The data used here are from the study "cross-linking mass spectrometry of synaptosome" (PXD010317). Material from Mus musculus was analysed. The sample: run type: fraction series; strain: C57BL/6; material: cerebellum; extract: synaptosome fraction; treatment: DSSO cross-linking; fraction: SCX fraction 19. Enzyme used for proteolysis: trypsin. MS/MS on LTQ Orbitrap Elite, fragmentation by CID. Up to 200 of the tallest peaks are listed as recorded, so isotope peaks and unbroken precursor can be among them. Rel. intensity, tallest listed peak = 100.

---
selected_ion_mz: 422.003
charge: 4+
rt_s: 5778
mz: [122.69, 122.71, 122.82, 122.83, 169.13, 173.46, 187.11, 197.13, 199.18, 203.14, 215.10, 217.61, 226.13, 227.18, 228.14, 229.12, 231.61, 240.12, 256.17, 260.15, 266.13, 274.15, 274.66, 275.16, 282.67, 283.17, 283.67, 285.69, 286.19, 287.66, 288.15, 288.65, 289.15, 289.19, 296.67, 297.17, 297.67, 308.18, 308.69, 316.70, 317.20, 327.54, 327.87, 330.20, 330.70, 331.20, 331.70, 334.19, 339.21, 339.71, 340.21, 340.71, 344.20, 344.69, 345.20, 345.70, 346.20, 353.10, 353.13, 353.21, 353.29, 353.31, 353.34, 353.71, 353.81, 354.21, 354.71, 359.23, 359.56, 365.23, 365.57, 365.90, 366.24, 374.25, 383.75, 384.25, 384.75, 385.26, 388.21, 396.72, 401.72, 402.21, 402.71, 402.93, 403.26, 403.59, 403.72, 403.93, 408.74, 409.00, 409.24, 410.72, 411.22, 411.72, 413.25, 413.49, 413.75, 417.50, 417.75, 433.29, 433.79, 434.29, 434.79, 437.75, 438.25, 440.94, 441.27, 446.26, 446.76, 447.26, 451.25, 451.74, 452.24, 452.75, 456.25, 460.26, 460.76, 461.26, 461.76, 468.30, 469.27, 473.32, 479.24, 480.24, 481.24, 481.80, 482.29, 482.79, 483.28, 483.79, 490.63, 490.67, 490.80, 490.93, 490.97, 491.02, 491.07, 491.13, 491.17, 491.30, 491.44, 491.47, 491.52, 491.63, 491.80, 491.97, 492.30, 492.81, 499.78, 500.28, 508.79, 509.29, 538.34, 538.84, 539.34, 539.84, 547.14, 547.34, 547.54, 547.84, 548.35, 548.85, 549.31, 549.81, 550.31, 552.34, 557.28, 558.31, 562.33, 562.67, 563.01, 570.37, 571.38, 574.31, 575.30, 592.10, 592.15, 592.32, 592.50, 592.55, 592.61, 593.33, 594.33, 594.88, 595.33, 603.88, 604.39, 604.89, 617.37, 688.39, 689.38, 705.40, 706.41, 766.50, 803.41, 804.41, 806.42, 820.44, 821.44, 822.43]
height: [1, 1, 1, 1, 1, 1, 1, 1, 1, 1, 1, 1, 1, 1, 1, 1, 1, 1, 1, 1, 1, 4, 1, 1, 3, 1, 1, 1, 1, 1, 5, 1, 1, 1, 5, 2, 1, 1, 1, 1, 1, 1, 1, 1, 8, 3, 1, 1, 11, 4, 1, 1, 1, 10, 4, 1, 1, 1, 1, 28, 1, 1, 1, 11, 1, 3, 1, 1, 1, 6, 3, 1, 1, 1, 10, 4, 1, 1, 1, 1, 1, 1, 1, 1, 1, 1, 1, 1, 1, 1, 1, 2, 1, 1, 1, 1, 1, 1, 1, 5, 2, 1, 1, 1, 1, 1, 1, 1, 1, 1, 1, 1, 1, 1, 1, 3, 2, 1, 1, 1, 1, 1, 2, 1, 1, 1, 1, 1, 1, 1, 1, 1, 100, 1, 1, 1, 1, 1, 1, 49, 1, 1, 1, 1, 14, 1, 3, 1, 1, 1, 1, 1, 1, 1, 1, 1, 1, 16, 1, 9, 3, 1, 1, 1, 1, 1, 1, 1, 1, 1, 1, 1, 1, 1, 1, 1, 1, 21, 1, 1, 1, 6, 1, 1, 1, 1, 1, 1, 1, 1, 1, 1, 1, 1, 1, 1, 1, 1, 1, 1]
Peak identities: 490.80 y9(2+), 353.21 b7(2+), 592.32 b6, 547.34 y10(2+), 344.69 b7-17(2+), 383.75 y7(2+), 547.84 y10(2+) isotope, 365.23 y10(3+), 433.29 y8(2+), 296.67 b6(2+), 288.15 b6-17(2+), 384.25 y7(2+) isotope, 345.20 b7-17(2+) isotope, 365.57 y10(3+) isotope, 460.26 b9(2+), 548.35 y10(2+) 2nd isotope, 479.24 b5, 433.79 y8(2+) isotope, 410.72 b8(2+), 460.76 b9(2+) isotope, 297.17 b6(2+) isotope, 288.65 b6-17(2+) isotope, 570.37 y5, 402.93 y11(3+), 365.90 y10(3+) 2nd isotope, 285.69 y5(2+), 603.88 y11(2+), 384.75 y7(2+) 2nd isotope, 820.44 b8, 345.70 b7-17(2+) 2nd isotope, 411.22 internal-DVPV, 451.74 b9-17(2+), 548.85 y10(2+) 3rd isotope, 403.26 y11(3+) isotope, 481.80 y9-18(2+), 417.50 prec-18(4+), 480.24 b5 isotope, 604.39 y11(2+) isotope, 434.29 y8(2+) 2nd isotope, 402.21 b8-17(2+), 482.29 y9-18(2+) isotope, 538.34 y10-18(2+), 327.54 y9(3+), 705.40 b7, 344.20 b7-18(2+), 451.25 b9-18(2+), 417.75 prec-17(4+), 461.26 b9(2+) 2nd isotope, 821.44 b8 isotope, 549.31 b11-18(2+), 403.59 y11(3+) 2nd isotope, 575.30 b6-17, 538.84 y10-18(2+) isotope, 571.38 y5 isotope, 452.24 b9-17(2+) isotope, 327.87 y9(3+) isotope, 187.11 internal-DV-28, 229.12 internal-LD, 286.19 y5(2+) isotope, 297.67 b6(2+) 2nd isotope, 803.41 b8-17, 289.15 b6-17(2+) 2nd isotope, 197.13 internal-VP, 366.24 y10(3+) 3rd isotope, 402.71 b8-17(2+) isotope, 215.10 internal-DV, 766.50 y7, 169.13 internal-VP-28, 240.12 b5(2+), 289.19 y8(3+), 688.39 b7-17, 604.89 y11(2+) 2nd isotope, 549.81 b11-18(2+) isotope, 482.79 y9-18(2+) 2nd isotope, 706.41 b7 isotope, 550.31 b11-18(2+) 2nd isotope, 440.94 y12(3+), 385.26 y7(2+) 3rd isotope, 228.14 internal-NL, 689.38 b7-17 isotope, 574.31 b6-18, 374.25 y3, 558.31 b11(2+), 266.13 b3, 804.41 b8-17 isotope, 346.20 b7-17(2+) 3rd isotope, 481.24 b5 2nd isotope, 508.79 b10(2+), 401.72 b8-18(2+), 594.88 y11-18(2+), 227.18 internal-LL, 434.79 y8(2+) 3rd isotope, 256.17 y7(3+), 287.66 b6-18(2+), 199.18 internal-LL-28, 473.32 y4, 403.93 y11(3+) 3rd isotope, 509.29 b10(2+) isotope, 231.61 b5-17(2+), 441.27 internal-LLDV, 461.76 b9(2+) 3rd isotope
Candidates, best first:
1) GHAVNLLDVPVPVARK, fairly confident
Mods: none
Theoretical neutral mass: 1683.9784 Da
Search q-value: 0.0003
Protein: Dynamin-1-like protein (Dnm1l, Q8K1M6)
Protein's organism: Mus musculus